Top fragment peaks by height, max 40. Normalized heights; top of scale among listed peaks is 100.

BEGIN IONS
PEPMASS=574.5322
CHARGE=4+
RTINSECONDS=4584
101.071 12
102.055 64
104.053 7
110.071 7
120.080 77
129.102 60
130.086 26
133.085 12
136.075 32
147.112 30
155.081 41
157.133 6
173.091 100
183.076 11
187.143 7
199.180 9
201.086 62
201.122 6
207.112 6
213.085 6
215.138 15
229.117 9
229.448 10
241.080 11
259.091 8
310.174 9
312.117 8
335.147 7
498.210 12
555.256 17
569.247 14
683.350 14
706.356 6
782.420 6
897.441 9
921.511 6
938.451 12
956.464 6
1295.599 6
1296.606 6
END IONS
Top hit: AEEAEELRLDLEDVKNMYK
Chance of being right: 0.90
Mods: none | Chemical formula: C98H159N25O36S | Theoretical neutral mass: 2294.1100 Da | Error: -4.5 ppm | Share of listed intensity explained: 63% | Bonds covered: 7 of 18 | From protein: TATA element modulatory factor (TMF1, P82094) | Position in protein: 1063-1081 | Species: Homo sapiens | Observed mass: 2294.100 Da | Order not fixed by the main ion series: A1-E2, E3-E12, N16-M17
Peak identities:
immonium E 102.06
immonium M 104.05
y1-H2O 129.10
y1-NH3 130.09
immonium Y 136.08
y1 147.11
a2 173.09
b2-H2O 183.08
b2 201.09
internal LD-CO 201.12
internal LD 229.12
internal EE-H2O 241.08
internal EE 259.09
y2 310.17
b3-H2O 312.12
y4 555.26
y5 683.35
y6 782.42
y7 897.44

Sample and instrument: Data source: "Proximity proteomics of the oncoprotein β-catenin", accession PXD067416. The sample is from Homo sapiens. Recorded for this sample: strain: HEK293T; material: cells, streptavidin pull-down of biotinylated proteins; treatment: biotin; dose: 500 µM biotin; time: 3 h biotin labelling; medium: DMEM with 10% fetal bovine serum. Cleavage enzyme: trypsin. Tandem mass spectra were obtained on LTQ Orbitrap Velos by means of HCD fragmentation.